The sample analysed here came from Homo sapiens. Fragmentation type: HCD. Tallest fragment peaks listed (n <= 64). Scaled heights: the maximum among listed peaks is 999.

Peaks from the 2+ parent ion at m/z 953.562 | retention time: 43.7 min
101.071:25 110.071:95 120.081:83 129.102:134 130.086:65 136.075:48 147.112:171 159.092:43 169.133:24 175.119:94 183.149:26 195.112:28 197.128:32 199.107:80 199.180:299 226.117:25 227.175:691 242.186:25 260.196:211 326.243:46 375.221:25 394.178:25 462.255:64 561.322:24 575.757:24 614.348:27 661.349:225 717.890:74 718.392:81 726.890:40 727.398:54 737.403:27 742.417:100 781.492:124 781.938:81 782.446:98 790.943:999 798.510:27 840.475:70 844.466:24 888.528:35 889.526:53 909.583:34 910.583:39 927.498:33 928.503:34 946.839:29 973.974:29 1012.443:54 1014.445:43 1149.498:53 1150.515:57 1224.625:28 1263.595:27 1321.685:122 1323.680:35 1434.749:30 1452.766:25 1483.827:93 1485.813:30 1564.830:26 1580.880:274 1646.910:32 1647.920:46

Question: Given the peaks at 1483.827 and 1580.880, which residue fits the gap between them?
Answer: Observed difference: 97.053. Matching residue: proline (P). Residue mass: 97.053.

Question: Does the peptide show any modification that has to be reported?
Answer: Yes (carbamidomethylation on C7).

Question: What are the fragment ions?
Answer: {"147.112": "y1", "260.196": "y2", "375.221": "y3", "462.255": "y4", "561.322": "y5", "1483.827": "y13", "742.417": "y13++", "1580.880": "y14", "790.943": "y14++", "840.475": "y15++", "227.175": "b2", "326.243": "b3", "129.102": "y1-H2O", "130.086": "y1-NH3", "242.186": "y2-H2O", "781.938": "y14-H2O++", "888.528": "b8-H2O", "199.180": "a2", "169.133": "VP-CO internal", "195.112": "PP internal", "197.128": "VP internal", "782.446": "y14-H2O++ 13C"}

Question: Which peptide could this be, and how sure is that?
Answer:
#1 LLVPPLC[Carbamidomethyl]IRPSVVSDLK - 99%

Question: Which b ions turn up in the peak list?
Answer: b2 and b3.

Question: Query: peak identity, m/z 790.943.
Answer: m/z 790.943 represents y14++, namely the last 14 residues (PPLCIRPSVVSDLK), charge 2+.